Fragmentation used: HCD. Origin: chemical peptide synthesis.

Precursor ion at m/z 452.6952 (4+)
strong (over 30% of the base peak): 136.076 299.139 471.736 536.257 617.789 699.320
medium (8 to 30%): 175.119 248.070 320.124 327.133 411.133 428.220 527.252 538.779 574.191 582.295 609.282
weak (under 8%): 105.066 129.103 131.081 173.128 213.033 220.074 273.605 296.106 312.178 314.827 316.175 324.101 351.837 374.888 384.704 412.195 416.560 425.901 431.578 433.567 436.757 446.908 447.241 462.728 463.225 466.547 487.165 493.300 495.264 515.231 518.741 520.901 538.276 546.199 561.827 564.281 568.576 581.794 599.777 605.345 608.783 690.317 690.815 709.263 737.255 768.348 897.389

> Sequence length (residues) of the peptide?
13 residues long.

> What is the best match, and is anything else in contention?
{"SC(+57.02)YYYESSHYRHR": "99%"}

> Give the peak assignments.
175.12 is y1 +R, 312.18 is y2 +H, 316.18 is y4++ +YR, 384.70 is y5++ +H, 428.22 is y6++ +S, 471.74 is y7++ +S, 314.83 is y7+++, 536.26 is y8++ +E, 617.79 is y9++ +Y, 412.20 is y9+++, 699.32 is y10++ +Y, 466.55 is y10+++, 520.90 is y11+++ +Y, 248.07 is b2 +SC(+57.02), 411.13 is b3 +Y, 574.19 is b4 +Y, 737.26 is b5 +Y, 462.73 is y7-H2O++, 463.23 is y7-NH3++, 527.25 is y8-H2O++, 608.78 is y9-H2O++, 690.32 is y10-H2O++, 220.07 is a2, 546.20 is a4, 709.26 is a5, 296.11 is int. C(+57.02)Y-CO, 299.14 is int. YY-CO, 324.10 is int. C(+57.02)Y, 327.13 is int. YY, 487.17 is int. C(+57.02)YY, 136.08 is imm Y, 609.28 is y9-H2O++ iso1, 690.82 is y10-H2O++ iso1

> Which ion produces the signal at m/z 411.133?
It is b3 at m/z 411.133: the first 3 residues (SCY), charge 1+.